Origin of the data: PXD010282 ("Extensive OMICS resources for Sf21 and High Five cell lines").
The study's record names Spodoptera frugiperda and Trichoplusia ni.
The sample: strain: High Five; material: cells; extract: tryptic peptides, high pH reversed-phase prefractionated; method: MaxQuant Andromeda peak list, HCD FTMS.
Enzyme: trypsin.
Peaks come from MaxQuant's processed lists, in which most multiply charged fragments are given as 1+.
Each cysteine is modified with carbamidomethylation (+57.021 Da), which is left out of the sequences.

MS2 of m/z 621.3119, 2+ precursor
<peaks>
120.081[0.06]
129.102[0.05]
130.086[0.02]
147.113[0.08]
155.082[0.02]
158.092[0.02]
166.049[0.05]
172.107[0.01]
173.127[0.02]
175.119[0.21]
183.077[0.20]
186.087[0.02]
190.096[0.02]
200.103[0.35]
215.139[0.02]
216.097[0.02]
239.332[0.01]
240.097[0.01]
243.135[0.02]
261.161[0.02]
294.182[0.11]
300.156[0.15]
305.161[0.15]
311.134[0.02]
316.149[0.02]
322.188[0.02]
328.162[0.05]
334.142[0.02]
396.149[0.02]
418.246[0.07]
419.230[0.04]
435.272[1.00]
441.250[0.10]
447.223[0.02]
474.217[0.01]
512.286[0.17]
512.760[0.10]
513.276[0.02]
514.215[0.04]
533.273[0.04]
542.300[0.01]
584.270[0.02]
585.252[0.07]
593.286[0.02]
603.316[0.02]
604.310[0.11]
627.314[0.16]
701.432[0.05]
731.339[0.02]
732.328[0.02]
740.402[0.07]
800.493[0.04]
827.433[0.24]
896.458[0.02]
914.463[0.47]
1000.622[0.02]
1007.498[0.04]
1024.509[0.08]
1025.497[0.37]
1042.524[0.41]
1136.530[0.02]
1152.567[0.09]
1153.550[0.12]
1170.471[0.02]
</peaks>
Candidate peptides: {"AQQSSLDAFFK": "almost certain"}
Modified residues: none
Formula: C56H84N14O18
Theoretical neutral mass: 1240.6088 Da
Precursor error: +0.4 ppm
Matched intensity: 61%
Cleavages seen: 9 of 10
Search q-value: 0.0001
Protein match: Vacuolar protein sorting-associated protein 53 homolog (LOC113499981, A0A7E5W7D9)
Position in protein: 773-783
Protein's organism: Trichoplusia ni
Order not shown by the fragments: A1-Q2
Peaks accounted for: 147.11 -> y1, 294.18 -> y2, 441.25 -> y3, 512.29 -> y4, 627.31 -> y5, 740.40 -> y6, 827.43 -> y7, 914.46 -> y8, 1042.52 -> y9, 200.10 -> b2, 328.16 -> b3, 129.10 -> y1-H2O, 130.09 -> y1-NH3, 896.46 -> y8-H2O, 1024.51 -> y9-H2O, 1025.50 -> y9-NH3, 512.76 -> y9-H2O^2+, 1152.57 -> y10-H2O, 1153.55 -> y10-NH3, 183.08 -> b2-NH3, 311.13 -> b3-NH3, 172.11 -> a2, 216.10 -> internal QS, 300.16 -> internal LDA, 316.15 -> internal SLD, 334.14 -> internal DAF, 447.22 -> internal LDAF, 120.08 -> imm F